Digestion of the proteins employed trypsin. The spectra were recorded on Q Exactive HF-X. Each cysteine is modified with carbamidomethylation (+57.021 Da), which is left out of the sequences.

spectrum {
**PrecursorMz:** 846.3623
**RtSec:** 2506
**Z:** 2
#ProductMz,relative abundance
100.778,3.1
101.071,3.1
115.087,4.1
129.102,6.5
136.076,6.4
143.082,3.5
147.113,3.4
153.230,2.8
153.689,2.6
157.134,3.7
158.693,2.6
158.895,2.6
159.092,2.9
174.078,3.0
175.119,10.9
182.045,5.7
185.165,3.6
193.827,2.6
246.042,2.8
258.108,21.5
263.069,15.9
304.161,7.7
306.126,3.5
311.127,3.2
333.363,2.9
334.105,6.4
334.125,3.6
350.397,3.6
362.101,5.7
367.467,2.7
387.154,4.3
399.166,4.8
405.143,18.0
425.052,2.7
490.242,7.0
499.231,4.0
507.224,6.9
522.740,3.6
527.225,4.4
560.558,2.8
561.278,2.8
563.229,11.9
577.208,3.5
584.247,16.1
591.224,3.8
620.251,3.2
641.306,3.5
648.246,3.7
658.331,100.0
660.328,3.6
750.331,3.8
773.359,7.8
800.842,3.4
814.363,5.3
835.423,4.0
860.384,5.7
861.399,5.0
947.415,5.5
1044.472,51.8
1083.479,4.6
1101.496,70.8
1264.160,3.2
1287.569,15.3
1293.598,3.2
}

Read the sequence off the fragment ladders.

Precursor at m/z 846.3623 and 2+, hence neutral mass 1690.710 Da.

y ladder from the C-terminus, baseline water + proton = 19.018:
y1 175.119: +156.101 = R
y2 304.161: +129.042 = E
y3 490.242: +186.081 = W
y4 561.278: +71.036 = A
y5 658.331: +97.053 = P
y6 773.359: +115.028 = D
y7 860.384: +87.025 = S
y8 947.415: +87.031 = S
y9 1044.472: +97.057 = P
y10 1101.496: +57.024 = G
y11 1287.569: +186.073 = W
End of the y ladder to MH+: 404.15 = a gap, left open

The b ions, taken from the N-terminus, build up from a proton (1.007):
b2 143.082: +142.075 = a mass that would fit A + A
b3 258.108: +115.026 = D
b4 405.143: +147.035 = M(+15.99)
b5 591.224: +186.081 = W
b6 648.246: +57.022 = G

Putting the steps together: {142.075}DM(ox)WGPSSDPAWER. This is not a full sequence.

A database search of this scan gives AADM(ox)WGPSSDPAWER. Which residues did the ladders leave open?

142.075 Da is AA, whose residues add up to 142.074.
The whole peptide comes to 1690.705 Da, against 1690.710 measured.

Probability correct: 0.99
Ions assigned: y1 +R (175.12); y2 +E (304.16); y3 +W (490.24); y4 +A (561.28); y5 +P (658.33); y6 +D (773.36); y7 +S (860.38); y8 +S (947.42); y9 +P (1044.47); y9++ (522.74); y10 +G (1101.50); y11 +W (1287.57); b2 +AA (143.08); b3 +D (258.11); b4 +M(ox) (405.14); b5 +W (591.22); b6 +G (648.25); y5-NH3 (641.31); y10-H2O (1083.48); b5-CH4SO (527.23); b6-CH4SO (584.25); a2 (115.09); a5 (563.23); a6 (620.25); prec-CH4SO++ (814.36); int(DM(ox)) (263.07); int(ADM(ox)) (334.11); int(PSSD) (387.15); immonium W (159.09)